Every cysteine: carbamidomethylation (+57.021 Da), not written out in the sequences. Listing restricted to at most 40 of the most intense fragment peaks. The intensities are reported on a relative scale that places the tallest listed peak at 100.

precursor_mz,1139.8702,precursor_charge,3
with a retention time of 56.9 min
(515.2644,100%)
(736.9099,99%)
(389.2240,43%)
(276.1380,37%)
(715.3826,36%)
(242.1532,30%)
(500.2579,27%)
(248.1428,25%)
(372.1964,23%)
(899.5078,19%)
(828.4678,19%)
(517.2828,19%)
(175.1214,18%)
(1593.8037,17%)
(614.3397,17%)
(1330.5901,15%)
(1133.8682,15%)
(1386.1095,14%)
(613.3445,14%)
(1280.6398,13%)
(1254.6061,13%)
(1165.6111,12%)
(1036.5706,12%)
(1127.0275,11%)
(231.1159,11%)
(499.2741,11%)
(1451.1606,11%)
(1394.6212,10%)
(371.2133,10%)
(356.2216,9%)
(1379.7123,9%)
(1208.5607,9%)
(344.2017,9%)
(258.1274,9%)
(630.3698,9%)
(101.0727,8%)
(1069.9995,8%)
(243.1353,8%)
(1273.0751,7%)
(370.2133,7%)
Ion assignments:
y1 +R	175.12
y4 +PQD	515.26
y5 +V	614.34
y6 +T	715.38
y7 +I	828.47
y8 +A	899.51
y9 +H	1036.57
y10 +E	1165.61
y11 +D	1280.64
y12 +V	1379.71
y17^2+	1070.00
y18^2+ +N	1127.03
y19^2+ +Y	1208.56
y20^2+ +E	1273.08
y21^2+ +D	1330.59
y22^2+ +Q	1394.62
y23^2+ +L	1451.16
b2 +QF	276.14
b3 +I	389.22
b4 +Q	517.28
b5 +L	630.37
y22-NH3^2+	1386.11
b2-H2O	258.13
b3-H2O	371.21
b3-NH3	372.20
b4-H2O	499.27
b4-NH3	500.26
b5-NH3	613.34
a1	101.07
a2	248.14
prec-H2O^3+	1133.87
internal-IQ	242.15
internal-QLQ	370.21
Peptide call: QFIQLQDEYNCYYCIVDEHAITVPQDR (high)
Formula: C150H221N39O49S2; Matched intensity: 79%; Bonds covered: 19 of 26; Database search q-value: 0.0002; Protein: Tryptophan--tRNA ligase (trpS, A0A7Z8CYC0); Protein's organism: Carnobacterium divergens; Observed mass: 3416.589 Da; Residues whose order the peaks leave open: Q1-F2, C11-I15, P24-D26

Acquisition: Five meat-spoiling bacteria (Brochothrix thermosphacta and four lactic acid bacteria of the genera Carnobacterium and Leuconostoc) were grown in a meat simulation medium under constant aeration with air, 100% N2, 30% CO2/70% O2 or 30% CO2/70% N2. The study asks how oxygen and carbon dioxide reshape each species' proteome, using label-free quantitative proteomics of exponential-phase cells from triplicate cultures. Experimental condition: material: bacterial cells; medium: meat simulation medium; time: exponential growth phase. Protease: trypsin. Peptides were fragmented with HCD and the spectra were recorded on Q Exactive HF-X.